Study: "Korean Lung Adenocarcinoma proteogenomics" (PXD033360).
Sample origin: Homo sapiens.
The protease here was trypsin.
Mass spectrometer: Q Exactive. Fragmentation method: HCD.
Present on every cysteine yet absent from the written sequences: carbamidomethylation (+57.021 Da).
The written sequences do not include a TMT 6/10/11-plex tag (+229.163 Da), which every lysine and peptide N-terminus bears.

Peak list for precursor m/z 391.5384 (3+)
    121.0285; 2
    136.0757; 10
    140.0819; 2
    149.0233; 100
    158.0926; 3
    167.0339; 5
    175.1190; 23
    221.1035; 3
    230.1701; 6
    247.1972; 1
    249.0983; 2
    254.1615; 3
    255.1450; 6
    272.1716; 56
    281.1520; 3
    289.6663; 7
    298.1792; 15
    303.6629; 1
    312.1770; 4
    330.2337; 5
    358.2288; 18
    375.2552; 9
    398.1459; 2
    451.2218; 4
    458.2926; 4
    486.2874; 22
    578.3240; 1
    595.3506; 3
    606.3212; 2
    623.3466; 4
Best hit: QQHYDPR (prob. 95%)
Modified residues: only the fixed ones
Intensity explained: 53%
Cleavages seen: 5 of 6
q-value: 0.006
Measured neutral mass: 1171.593 Da
Order taken from the database: Y4-D5
Peak labels:
m/z 136.0757: immonium Y
m/z 158.0926: y1-NH3
m/z 175.1190: y1
m/z 230.1701: cleaved tag
m/z 254.1615: y2-H2O
m/z 255.1450: y2-NH3
m/z 272.1716: y2
m/z 303.6629: b3-NH3(2+)
m/z 312.1770: b3(2+)
m/z 330.2337: a1
m/z 358.2288: b1
m/z 451.2218: b5(2+)
m/z 458.2926: a2
m/z 486.2874: b2
m/z 595.3506: a3
m/z 606.3212: b3-NH3
m/z 623.3466: b3